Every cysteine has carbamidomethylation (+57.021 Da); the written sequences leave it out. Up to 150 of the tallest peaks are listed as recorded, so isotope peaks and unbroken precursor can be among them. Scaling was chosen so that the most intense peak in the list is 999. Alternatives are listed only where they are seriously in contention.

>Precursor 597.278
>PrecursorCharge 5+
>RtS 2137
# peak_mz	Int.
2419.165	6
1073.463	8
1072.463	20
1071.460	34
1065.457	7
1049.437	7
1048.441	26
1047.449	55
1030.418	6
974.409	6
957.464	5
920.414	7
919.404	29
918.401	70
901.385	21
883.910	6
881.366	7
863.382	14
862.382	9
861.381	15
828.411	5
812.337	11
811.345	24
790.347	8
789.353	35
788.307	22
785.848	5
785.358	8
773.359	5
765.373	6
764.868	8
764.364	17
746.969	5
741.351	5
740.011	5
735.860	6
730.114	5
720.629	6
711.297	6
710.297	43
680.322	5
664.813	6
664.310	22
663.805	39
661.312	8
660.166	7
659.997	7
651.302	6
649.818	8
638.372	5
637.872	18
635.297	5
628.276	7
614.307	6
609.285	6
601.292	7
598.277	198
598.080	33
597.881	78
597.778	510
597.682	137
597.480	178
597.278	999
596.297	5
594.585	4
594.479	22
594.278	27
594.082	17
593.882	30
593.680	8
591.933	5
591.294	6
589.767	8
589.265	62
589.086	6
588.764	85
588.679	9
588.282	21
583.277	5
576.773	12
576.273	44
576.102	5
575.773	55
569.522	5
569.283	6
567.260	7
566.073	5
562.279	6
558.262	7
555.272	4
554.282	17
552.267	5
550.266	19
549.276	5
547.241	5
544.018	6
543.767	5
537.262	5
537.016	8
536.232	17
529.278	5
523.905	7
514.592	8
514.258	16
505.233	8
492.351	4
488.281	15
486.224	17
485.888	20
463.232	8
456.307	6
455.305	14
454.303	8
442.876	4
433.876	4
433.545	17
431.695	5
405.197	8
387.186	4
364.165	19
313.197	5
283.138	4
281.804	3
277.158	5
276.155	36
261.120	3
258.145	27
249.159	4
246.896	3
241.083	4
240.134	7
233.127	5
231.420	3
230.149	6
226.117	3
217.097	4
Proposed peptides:
#1 (carb)-DRMTYHVRSHEGGITKPYTCSVCGK - fairly confident
Modifications: carbamylation on the N-terminus; Formula: C124H196N40O40S3; From protein: Vascular endothelial zinc finger 1 (VEZF1, Q14119); Position in protein: 215-239; Taxon: Homo sapiens; Measured neutral mass: 2981.354 Da
Peak annotations:
364.17	y3
442.88	b10^3+
463.23	y4
485.89	b11^3+
486.22	b11^3+ 13C
523.91	b13^3+
536.23	y9^2+
550.27	y5
593.68	precursor-18^5+
593.88	precursor-17^5+
594.08	precursor-17^5+ 13C
594.28	precursor-17^5+ 13C2
594.48	precursor-17^5+ 13C3
597.28	precursor^5+
597.48	precursor^5+ 13C
597.68	precursor^5+ 13C2
597.88	precursor^5+ 13C3
663.81	b10^2+
664.31	b10^2+ 13C
664.81	b10^2+ 13C2
710.30	b5
711.30	b5 13C
735.86	y13^2+
764.36	y14^2+
764.87	y14^2+ 13C
765.37	y14^2+ 13C2
785.36	b13^2+
811.35	y7
883.91	b15-17^2+
974.41	y8
1071.46	y9
1072.46	y9 13C
1073.46	y9 13C2
2419.17	y21-17

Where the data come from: The sample comes from Homo sapiens. Recorded for this sample: strain: U2OS; treatment: hydroxyurea; time: 2 h; extract: His10-SUMO-2 conjugate purification (denaturing). The proteins had been digested by trypsin. Peptides were fragmented with HCD.